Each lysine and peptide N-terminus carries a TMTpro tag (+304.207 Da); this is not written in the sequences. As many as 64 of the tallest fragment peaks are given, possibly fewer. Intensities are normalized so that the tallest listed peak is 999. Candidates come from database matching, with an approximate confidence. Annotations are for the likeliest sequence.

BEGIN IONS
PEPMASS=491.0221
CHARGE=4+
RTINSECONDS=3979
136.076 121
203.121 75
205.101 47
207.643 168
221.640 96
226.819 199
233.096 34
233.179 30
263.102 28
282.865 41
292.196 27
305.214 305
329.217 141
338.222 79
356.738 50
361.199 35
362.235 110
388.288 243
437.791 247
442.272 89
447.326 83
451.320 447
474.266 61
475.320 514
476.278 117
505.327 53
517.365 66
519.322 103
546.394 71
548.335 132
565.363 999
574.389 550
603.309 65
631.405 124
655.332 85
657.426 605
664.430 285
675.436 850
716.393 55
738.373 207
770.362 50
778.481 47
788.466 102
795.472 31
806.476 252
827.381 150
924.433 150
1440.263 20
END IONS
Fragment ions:
361.199 → y2+
655.332 → y4+
770.362 → y5+
827.381 → y6+
924.433 → y7+
442.272 → b1+
221.640 → b1++
437.791 → b2++
292.196 → b2+++
519.322 → b3++
136.076 → Y immonium
305.214 → cleaved tag
Leading candidate: HKYPGDFFWR (90%)
Modified residues: only the fixed ones
Explained intensity: 17%
Protein match: FecR protein domain-containing protein (Bd3031, Q6MIW4)
Protein positions: 53-62
Apparently also in the isolation window: GLVTMVNK/3 at m/z 490.64, with y1+ 451.320, b2+ 475.320, y2+ 565.363, b3+ 574.389, y3+ 664.430, b4+ 675.436, y4+ 795.472, b5+ 806.476

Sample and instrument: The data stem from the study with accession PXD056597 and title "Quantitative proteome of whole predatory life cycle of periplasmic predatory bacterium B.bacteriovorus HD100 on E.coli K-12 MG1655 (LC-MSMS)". Sample species: Bdellovibrio bacteriovorus HD100. Sample conditions: strain: HD100 and K-12 MG1655; material: cell pellet; genotype: wild type; medium: Ca/HEPES buffer. Digest: trypsin. What were the spectra measured on? Orbitrap Fusion Lumos.